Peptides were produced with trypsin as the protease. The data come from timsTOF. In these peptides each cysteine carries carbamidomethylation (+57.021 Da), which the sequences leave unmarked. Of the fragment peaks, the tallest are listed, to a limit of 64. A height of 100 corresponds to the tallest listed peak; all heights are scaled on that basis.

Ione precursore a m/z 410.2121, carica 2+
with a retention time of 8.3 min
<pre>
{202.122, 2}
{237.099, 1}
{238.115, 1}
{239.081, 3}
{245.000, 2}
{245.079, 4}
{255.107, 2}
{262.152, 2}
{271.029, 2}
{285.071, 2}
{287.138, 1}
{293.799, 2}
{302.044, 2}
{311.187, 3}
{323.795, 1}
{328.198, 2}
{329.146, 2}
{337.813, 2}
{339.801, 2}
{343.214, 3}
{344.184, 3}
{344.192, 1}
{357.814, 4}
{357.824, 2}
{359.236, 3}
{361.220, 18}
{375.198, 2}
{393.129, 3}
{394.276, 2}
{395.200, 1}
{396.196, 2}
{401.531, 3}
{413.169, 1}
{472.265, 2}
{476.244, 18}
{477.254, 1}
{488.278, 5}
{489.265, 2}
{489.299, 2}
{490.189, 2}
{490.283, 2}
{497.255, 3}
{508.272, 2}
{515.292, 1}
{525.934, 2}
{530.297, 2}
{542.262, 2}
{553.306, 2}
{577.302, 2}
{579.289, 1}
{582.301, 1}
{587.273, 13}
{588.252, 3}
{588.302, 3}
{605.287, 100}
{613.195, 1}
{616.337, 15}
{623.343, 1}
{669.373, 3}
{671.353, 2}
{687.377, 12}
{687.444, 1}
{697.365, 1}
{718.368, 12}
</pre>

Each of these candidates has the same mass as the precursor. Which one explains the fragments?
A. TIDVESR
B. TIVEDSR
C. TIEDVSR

Choose C, TIEDVSR. The counts of b and y ions that match are 3 for A, 3 for B and 6 for C.

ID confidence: 0.99
Matched peaks: 262.152 -> y2, 361.220 -> y3, 476.244 -> y4, 605.287 -> y5, 718.368 -> y6, 344.184 -> b3, 343.214 -> y3-H2O, 344.192 -> y3-NH3, 587.273 -> y5-H2O, 588.252 -> y5-NH3